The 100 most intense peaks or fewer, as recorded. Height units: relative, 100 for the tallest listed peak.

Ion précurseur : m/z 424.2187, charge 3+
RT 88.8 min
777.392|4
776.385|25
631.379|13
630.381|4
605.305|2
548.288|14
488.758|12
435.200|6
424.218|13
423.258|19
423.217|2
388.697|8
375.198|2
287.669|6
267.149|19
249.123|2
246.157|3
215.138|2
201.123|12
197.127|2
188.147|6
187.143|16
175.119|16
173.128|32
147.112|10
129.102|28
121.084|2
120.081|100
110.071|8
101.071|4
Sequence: FFTVSDAKEAR (99%)
Formula: C57H87N15O18
Explained intensity: 66%
Bond coverage: 6 of 10
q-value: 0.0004
Observed mass: 1269.634 Da
Order taken from the database: T3-V4, S5-D6, A7-K8
Fragment annotation: y1 (175.119), y2 (246.157), y3 (375.198), y5^2 (287.669), y7 (776.385), y7^2 (388.697), y9^2 (488.758), a2 (267.149), precursor^3 (424.218), TV-CO internal (173.128), TV internal (201.123), FT internal (249.123), imm F (120.081), imm F 13C (121.084), y7 13C (777.392)

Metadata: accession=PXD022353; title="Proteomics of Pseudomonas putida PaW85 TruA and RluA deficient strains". The sample was taken from Pseudomonas putida KT2440. Peptides were generated by digestion with trypsin. The experiment used LTQ Orbitrap XL as its mass spectrometer.